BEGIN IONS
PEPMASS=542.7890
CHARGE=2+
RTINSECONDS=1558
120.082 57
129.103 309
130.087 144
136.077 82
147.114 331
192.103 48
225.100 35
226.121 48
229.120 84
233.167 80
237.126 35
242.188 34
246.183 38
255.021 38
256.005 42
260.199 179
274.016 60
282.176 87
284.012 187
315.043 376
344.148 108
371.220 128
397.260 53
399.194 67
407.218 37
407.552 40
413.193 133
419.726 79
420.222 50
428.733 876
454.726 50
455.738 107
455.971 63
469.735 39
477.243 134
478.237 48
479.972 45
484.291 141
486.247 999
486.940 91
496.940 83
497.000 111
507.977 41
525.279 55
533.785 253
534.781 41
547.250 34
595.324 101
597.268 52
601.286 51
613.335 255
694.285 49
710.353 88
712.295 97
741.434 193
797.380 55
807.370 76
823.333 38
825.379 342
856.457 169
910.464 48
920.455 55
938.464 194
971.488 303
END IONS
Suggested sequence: LN(+0.98)DKESHIK
Estimated probability: 0.99
Next best: -
Molecular formula: C46H77N13O17
Error: +6.8 ppm
Intensity explained: 71%
Backbone bonds with an ion: 8 of 8
Source protein: Melanoma inhibitory activity protein 2 (MIA2, Q96PC5)
Taxon: Homo sapiens
Marked peaks: 147.11: y1; 260.20: y2; 397.26: y3; 484.29: y4; 613.34: y5; 741.43: y6; 371.22: y6++; 856.46: y7; 428.73: y7++; 971.49: y8; 486.25: y8++; 229.12: b2; 344.15: b3; 601.29: b5; 825.38: b7; 413.19: b7++; 938.46: b8; 469.74: b8++; 129.10: y1-H2O; 130.09: y1-NH3; 242.19: y2-H2O; 595.32: y5-H2O; 419.73: y7-H2O++; 420.22: y7-NH3++; 477.24: y8-H2O++; 807.37: b7-H2O; 920.46: b8-H2O; 797.38: a7; 910.46: a8; 533.79: parent-H2O++; 225.10: SH internal

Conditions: The sample material stems from Homo sapiens. How were the ions fragmented? By HCD.